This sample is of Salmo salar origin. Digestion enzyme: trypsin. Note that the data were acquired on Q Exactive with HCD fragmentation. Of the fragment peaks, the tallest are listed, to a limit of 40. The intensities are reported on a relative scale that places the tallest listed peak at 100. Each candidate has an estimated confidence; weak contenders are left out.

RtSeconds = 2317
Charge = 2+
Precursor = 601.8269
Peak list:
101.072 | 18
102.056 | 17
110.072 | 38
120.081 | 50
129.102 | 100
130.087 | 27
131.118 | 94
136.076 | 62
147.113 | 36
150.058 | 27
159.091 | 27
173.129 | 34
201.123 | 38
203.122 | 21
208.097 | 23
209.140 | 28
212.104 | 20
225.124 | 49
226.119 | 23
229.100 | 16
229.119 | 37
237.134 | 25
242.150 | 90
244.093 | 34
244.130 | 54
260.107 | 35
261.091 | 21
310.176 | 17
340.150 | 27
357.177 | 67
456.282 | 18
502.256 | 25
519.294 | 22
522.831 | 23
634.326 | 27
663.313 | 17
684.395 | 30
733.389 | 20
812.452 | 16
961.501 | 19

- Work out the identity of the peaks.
  150.058 -> y1; 519.294 -> y4; 634.326 -> y5; 733.389 -> y6; 961.501 -> y8; 242.150 -> b2; 357.177 -> b3; 812.452 -> b7; 260.107 -> y2-18; 261.091 -> y2-17; 225.124 -> b2-17; 340.150 -> b3-17; 456.282 -> internal LVDK; 101.072 -> immonium Q

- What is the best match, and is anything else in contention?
  LQDLVDKLQM
Match probability: 0.99
Lower-ranked matches: -